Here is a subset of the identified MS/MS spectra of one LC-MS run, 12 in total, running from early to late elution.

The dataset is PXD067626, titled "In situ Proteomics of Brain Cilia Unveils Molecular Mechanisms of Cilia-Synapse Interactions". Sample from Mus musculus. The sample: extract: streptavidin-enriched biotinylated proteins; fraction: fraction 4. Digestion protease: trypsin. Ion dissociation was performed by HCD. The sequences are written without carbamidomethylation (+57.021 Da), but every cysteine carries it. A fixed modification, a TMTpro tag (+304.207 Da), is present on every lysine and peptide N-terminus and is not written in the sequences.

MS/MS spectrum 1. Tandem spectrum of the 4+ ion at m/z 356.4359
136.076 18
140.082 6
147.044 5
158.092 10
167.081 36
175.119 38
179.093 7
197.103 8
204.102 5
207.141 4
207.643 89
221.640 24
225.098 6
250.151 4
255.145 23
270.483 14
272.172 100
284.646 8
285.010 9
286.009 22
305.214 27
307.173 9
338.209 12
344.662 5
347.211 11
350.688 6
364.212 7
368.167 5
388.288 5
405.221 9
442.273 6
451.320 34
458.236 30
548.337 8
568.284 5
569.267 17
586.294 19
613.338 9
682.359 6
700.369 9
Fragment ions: y1 +R at 175.119; y2 +P at 272.172; y4 +GE at 458.236; y5 +Q at 586.294; b1 +H at 442.273; b1^2 at 221.640; b2^2 +G at 250.151; b3 +N at 613.338; b3^2 at 307.173; b4 +S at 700.369; b4^2 at 350.688; y1-17 at 158.092; y2-17 at 255.145; y5-18 at 568.284; y5-17 at 569.267; y5-18^2 at 284.646; b4-18 at 682.359; internal SH-28 at 197.103; internal SH at 225.098; tag ion at 305.214
Top candidate: HGNSHQGEPR
P(correct): 99%
Modifications: only the fixed ones
Theoretical neutral mass: 1421.7085 Da
Neutral mass: 1421.714 Da

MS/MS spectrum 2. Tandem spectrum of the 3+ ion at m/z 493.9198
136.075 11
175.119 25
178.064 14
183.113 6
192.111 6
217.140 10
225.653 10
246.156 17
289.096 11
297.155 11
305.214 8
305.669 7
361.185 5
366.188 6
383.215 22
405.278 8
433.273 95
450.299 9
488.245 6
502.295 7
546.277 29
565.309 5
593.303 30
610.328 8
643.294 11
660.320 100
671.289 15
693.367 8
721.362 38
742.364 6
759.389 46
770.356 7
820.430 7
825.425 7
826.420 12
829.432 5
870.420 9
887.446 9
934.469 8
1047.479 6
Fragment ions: y1 +R at 175.119; y2 +A at 246.156; y3 +H at 383.215; y3^2 at 192.111; y4 +Y at 546.277; y5 +N at 660.320; y6 +V at 759.389; y7 +Q at 887.446; y8 +C at 1047.479; b1 +Q at 433.273; b2 +C at 593.303; b3 +Q at 721.362; b4 +V at 820.430; b5 +N at 934.469; y3-17 at 366.188; y5-17 at 643.294; y6-17 at 742.364; y7-17 at 870.420; a1 at 405.278; a2 at 565.309; a3 at 693.367; precursor-17^3 at 488.245; internal CQ at 289.096; immonium Y at 136.075; tag ion at 305.214
Top candidate: QCQVNYHAR
P(correct): 99%
Modifications: only the fixed ones
Theoretical neutral mass: 1478.7373 Da
Neutral mass: 1478.738 Da

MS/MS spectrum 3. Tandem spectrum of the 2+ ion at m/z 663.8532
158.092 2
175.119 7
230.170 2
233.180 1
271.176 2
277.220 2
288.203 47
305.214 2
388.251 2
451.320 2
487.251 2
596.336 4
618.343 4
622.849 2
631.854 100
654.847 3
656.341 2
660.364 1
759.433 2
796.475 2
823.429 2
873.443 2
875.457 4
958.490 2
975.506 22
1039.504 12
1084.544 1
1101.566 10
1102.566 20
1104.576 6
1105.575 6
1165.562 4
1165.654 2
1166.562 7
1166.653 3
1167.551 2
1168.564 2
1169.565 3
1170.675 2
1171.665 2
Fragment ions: y1 +R at 175.119; y2 +L at 288.203; y8 at 875.457; b5 at 823.429; b7 +TD at 1039.504; y1-17 at 158.092; y2-17 at 271.176; y4-17 at 487.251; b4-64 at 660.364; b5-64 at 759.433; b7-64 at 975.506; precursor-64^2 at 631.854; precursor-18^2 at 654.847; tag ion at 305.214
Top candidate: M[+15.9949]ANSVTDLR
P(correct): 99%
Modifications: oxidation on M1
Theoretical neutral mass: 1325.6934 Da
Neutral mass: 1325.692 Da

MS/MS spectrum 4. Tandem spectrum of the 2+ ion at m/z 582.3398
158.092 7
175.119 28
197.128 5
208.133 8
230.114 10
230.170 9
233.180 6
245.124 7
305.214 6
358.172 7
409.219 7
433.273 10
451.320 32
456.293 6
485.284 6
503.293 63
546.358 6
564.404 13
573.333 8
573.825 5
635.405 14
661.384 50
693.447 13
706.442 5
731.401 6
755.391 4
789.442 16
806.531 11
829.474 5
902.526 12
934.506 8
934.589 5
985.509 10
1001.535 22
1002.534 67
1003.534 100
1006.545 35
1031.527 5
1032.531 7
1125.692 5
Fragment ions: y1 +R at 175.119; y4 +QLS at 503.293; y6 +LD at 731.401; b1 +Q at 433.273; b2 +L at 546.358; b3 +D at 661.384; b4 +Q at 789.442; b5 +L at 902.526; y1-17 at 158.092; y2-17 at 245.124; y4-18 at 485.284; precursor-18^2 at 573.333; precursor-17^2 at 573.825; tag ion at 305.214
Top candidate: QLDQLSR
P(correct): 99%
Modifications: only the fixed ones
Theoretical neutral mass: 1162.6631 Da
Neutral mass: 1162.665 Da

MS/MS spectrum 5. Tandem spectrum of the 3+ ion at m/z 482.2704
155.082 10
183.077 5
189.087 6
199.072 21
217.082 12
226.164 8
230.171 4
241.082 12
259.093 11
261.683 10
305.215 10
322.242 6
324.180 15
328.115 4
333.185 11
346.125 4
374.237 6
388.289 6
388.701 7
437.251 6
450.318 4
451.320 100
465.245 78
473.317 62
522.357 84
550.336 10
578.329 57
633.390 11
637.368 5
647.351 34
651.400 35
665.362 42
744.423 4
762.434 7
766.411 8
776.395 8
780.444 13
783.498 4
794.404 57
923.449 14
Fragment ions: y1 +K at 451.320; y1^2 at 226.164; y2 +A at 522.357; y2^2 at 261.683; y3 +E at 651.400; y4 +E at 780.444; b3 +NVM[+15.9949] at 665.362; b4 +E at 794.404; b5 +E at 923.449; y3-18 at 633.390; y4-18 at 762.434; b3-18 at 647.351; b4-18 at 776.395; a3 at 637.368; a4 at 766.411; internal EE-18 at 241.082; internal EE at 259.093; tag ion at 305.215
Top candidate: NVM[+15.9949]EEAK
P(correct): 95%
Modifications: oxidation on M3
Theoretical neutral mass: 1443.7889 Da
Neutral mass: 1443.789 Da

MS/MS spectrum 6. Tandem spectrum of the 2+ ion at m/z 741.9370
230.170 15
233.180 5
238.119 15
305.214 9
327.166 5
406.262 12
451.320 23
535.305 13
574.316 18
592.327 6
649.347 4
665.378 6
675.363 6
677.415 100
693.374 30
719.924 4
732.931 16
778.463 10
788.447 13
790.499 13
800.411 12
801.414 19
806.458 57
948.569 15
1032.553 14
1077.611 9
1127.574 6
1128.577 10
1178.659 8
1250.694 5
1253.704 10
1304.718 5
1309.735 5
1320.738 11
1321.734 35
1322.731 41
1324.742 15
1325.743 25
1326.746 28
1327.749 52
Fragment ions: y1 +K at 451.320; y3 +PE at 677.415; y4 +L at 790.499; y6 +GT at 948.569; y7 +E at 1077.611; b1 +T at 406.262; b2 +E at 535.305; b3 +G at 592.327; b4 +T at 693.374; b5 +L at 806.458; b7 +PE at 1032.553; b3-18 at 574.316; b4-18 at 675.363; b5-18 at 788.447; a4 at 665.378; a5 at 778.463; precursor-18^2 at 732.931; tag ion at 305.214
Top candidate: TEGTLPEK
P(correct): 99%
Modifications: only the fixed ones
Theoretical neutral mass: 1481.8587 Da
Neutral mass: 1481.859 Da

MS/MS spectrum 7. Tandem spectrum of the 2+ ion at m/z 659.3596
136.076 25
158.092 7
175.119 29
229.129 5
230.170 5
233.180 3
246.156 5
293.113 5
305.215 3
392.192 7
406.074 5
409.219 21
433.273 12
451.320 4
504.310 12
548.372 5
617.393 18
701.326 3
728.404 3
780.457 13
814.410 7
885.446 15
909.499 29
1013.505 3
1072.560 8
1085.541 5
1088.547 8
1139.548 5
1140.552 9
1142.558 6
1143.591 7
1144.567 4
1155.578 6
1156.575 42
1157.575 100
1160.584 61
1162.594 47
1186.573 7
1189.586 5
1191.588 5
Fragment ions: y1 +R at 175.119; y2 +A at 246.156; y3 +Y at 409.219; y5 +YE at 701.326; y6 +L at 814.410; y7 +A at 885.446; b1 +Q at 433.273; b2 +A at 504.310; b3 +L at 617.393; b4 +Y at 780.457; b5 +E at 909.499; b6 +Y at 1072.560; b7 +A at 1143.591; y1-17 at 158.092; y2-17 at 229.129; y3-17 at 392.192; immonium Y at 136.076; tag ion at 305.215
Top candidate: QALYEYAR
P(correct): 99%
Modifications: only the fixed ones
Theoretical neutral mass: 1316.7049 Da
Neutral mass: 1316.705 Da

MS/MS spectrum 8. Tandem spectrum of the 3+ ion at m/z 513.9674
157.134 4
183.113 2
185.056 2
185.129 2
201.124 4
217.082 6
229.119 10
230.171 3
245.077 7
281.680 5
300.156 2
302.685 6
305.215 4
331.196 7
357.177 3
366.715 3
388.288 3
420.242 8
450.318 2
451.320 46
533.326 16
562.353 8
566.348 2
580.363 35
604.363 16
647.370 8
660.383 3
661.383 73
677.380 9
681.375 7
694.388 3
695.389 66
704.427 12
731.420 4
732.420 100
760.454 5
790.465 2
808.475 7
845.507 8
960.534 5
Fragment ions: y1 +K at 451.320; y2 +E at 580.363; y3 +D at 695.389; y4 +L at 808.475; b1 +D at 420.242; b2 +L at 533.326; b3 +A at 604.363; b4 +G at 661.383; b5 +A at 732.420; b6 +L at 845.507; b7 +D at 960.534; y2-18 at 562.353; y2-18^2 at 281.680; y3-18 at 677.380; y4-18 at 790.465; a5 at 704.427; internal LA-28 at 157.134; internal LA at 185.129; internal LD-28 at 201.124; internal DE-28 at 217.082; internal LD at 229.119; internal DE at 245.077; internal ALD at 300.156; internal GALD at 357.177; tag ion at 305.215
Top candidate: DLAGALDEK
P(correct): 99%
Modifications: only the fixed ones
Theoretical neutral mass: 1538.8801 Da
Neutral mass: 1538.880 Da

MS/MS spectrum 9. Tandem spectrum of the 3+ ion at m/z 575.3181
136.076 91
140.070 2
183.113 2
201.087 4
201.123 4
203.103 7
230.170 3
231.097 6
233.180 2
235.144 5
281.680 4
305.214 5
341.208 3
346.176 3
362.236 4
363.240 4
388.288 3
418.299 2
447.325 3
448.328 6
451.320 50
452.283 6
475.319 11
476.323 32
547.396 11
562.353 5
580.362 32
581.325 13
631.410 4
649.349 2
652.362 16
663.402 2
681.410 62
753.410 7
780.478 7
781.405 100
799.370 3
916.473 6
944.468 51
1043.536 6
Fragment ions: y1 +K at 451.320; y2 +E at 580.362; y3 +T at 681.410; y3^2 at 341.208; y4 +V at 780.478; b1 +F at 452.283; b2 +E at 581.325; b3 +A at 652.362; b4 +E at 781.405; b5 +Y at 944.468; b6 +V at 1043.536; y2-18 at 562.353; y2-18^2 at 281.680; y3-18 at 663.402; a4 at 753.410; a5 at 916.473; internal VT-18 at 183.113; internal EA at 201.087; internal VT at 201.123; internal TE-28 at 203.103; internal TE at 231.097; immonium Y at 136.076; tag ion at 305.214
Top candidate: FEAEYVTEK
P(correct): 99%
Modifications: only the fixed ones
Theoretical neutral mass: 1722.9325 Da
Neutral mass: 1722.932 Da

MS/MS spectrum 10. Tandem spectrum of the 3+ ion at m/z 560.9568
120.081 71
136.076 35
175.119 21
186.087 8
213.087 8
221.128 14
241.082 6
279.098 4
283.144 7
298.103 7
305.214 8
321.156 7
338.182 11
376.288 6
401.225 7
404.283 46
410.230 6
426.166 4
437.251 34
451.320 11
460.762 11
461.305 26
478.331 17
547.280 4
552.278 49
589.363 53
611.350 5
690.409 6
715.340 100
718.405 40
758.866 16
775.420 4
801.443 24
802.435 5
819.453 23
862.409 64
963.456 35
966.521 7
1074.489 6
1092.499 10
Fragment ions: y1 +R at 175.119; y2 +Y at 338.182; y3 +V at 437.251; y4 +D at 552.278; y5 +Y at 715.340; y6 +F at 862.409; y7 +T at 963.456; y8 +E at 1092.499; b1 +V at 404.283; b2 +G at 461.305; b3 +Q at 589.363; b4 +E at 718.405; b5 +T at 819.453; b6 +F at 966.521; y2-17 at 321.156; y8-18 at 1074.489; b5-18 at 801.443; a1 at 376.288; a4 at 690.409; internal GQ at 186.087; internal YD at 279.098; internal FYD at 426.166; immonium F at 120.081; immonium Y at 136.076; tag ion at 305.214
Top candidate: VGQETFYDVYR
P(correct): 99%
Modifications: only the fixed ones
Theoretical neutral mass: 1679.8480 Da
Neutral mass: 1679.849 Da

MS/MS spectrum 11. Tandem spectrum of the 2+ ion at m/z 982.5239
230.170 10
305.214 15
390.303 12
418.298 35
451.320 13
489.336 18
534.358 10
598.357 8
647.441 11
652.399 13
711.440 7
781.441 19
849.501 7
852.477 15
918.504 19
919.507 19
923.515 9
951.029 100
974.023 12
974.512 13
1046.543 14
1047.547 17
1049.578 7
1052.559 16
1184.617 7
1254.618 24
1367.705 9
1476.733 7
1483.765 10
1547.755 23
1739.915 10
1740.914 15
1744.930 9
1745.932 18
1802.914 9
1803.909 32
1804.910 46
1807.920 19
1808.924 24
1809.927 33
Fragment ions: y8 at 918.504; y9 +E at 1047.547; b1 +I at 418.298; b6 at 1046.543; b10 at 1476.733; a1 at 390.303; tag ion at 305.214; y8 13C at 919.507
Top candidate: INQQEEPGFEVITR
P(correct): 90%
Modifications: only the fixed ones
Theoretical neutral mass: 1963.0335 Da
Neutral mass: 1963.033 Da

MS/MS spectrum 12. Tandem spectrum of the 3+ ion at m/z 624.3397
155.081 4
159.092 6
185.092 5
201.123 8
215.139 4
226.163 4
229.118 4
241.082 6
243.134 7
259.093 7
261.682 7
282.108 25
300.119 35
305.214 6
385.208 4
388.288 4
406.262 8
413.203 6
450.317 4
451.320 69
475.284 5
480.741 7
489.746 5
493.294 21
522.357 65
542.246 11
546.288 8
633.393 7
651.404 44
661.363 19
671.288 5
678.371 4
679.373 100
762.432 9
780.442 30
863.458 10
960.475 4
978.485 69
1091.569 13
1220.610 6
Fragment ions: y1 +K at 451.320; y1^2 at 226.163; y2 +A at 522.357; y2^2 at 261.682; y3 +E at 651.404; y4 +E at 780.442; b1 +T at 406.262; b2 +S at 493.294; b3 +W at 679.373; b5 +PS at 863.458; b6 +D at 978.485; b7 +L at 1091.569; b8 +E at 1220.610; y3-18 at 633.393; y4-18 at 762.432; b2-18 at 475.284; b3-18 at 661.363; b6-18 at 960.475; internal PS at 185.092; internal DL-28 at 201.123; internal LE-28 at 215.139; internal DL at 229.118; internal EE-18 at 241.082; internal LE at 243.134; internal EE at 259.093; internal PSD-18 at 282.108; internal PSD at 300.119; internal PSDL at 413.203; internal PSDLE at 542.246; internal PSDLEE at 671.288; immonium W at 159.092; tag ion at 305.214
Top candidate: TSWPSDLEEAK
P(correct): 99%
Modifications: only the fixed ones
Theoretical neutral mass: 1869.9969 Da
Neutral mass: 1869.997 Da